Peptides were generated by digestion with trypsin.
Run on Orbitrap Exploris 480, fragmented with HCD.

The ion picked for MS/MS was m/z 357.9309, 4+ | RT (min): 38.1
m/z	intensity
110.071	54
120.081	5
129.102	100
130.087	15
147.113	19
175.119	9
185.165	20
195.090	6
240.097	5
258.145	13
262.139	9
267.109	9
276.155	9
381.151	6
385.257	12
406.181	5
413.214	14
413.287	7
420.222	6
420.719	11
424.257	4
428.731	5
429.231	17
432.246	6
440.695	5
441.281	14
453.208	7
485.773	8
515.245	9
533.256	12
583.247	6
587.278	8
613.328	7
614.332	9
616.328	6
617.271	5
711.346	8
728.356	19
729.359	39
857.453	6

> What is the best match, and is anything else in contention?
HGADVHHGSVGLDK, probability 99%

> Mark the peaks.
110.071: immonium H
129.102: y1-H2O+
130.087: y1-NH3+
147.113: y1+
195.090: b2+
262.139: y2+
381.151: b4+
406.181: b8++
432.246: y4+
440.695: b9-H2O++
617.271: b6+

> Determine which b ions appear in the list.
b2, b4, b6 and b8.

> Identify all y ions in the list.
y1, y2 and y4.

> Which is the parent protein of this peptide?
Multiple coagulation factor deficiency protein 2 homolog (Mcfd2, Q8K5B2), residues 29 to 42.